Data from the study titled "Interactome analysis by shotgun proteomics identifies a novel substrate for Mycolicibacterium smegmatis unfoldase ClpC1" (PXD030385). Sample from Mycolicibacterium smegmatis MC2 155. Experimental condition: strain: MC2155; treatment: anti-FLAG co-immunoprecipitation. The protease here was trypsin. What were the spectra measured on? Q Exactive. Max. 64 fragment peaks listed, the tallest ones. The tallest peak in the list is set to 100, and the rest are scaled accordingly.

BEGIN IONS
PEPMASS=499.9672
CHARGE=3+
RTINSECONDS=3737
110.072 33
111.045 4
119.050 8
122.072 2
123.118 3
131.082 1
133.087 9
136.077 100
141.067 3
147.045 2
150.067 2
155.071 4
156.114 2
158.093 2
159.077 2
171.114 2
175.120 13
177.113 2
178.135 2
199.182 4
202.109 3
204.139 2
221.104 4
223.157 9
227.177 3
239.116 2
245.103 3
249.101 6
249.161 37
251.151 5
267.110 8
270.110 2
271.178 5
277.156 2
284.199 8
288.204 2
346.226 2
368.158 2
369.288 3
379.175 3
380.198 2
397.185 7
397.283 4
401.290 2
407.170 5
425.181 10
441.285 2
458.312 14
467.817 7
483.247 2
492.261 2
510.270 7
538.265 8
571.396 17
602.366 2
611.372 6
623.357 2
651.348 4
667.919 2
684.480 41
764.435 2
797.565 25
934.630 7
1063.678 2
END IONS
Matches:
#1 YIGTEHILLGLIR	firm, 99%
Elemental formula: C70H116N18O18
Monoisotopic mass: 1496.8715 Da
Share of listed intensity explained: 80%
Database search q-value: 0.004
From protein: ATP-dependent Clp protease ATP-binding subunit ClpC1 (clpC1, A0R574)
Position in protein: 102-114
Taxon: Mycolicibacterium smegmatis
Observed mass: 1496.880 Da
Residues whose order the peaks leave open: G3-T4
Fragment annotation: imm(H) (110.07), int(GT-CO) (131.08), imm(Y) (136.08), int(GT-H2O) (141.07), y1-NH3 (158.09), int(GT) (159.08), int(IG) (171.11), y1 (175.12), int(IL-CO) (199.18), int(HI-CO) (223.16), int(IL) (227.18), int(EH-CO) (239.12), int(EH-H2O) (249.10), a2 (249.16), int(HI) (251.15), int(EH) (267.11), y2-NH3 (271.18), b2 (277.16), int(LLG) (284.20), y2 (288.20), int(TEH) (368.16), int(EHI) (380.20), int(ILLG) (397.28), y3 (401.29), int(GTEH) (425.18), y4-NH3 (441.29), y4 (458.31), y8^2+ (467.82), y5 (571.40), y11-H2O^2+ (602.37), y11^2+ (611.37), y12^2+ (667.92), y6 (684.48), y7 (797.57), y8 (934.63), y9 (1063.68)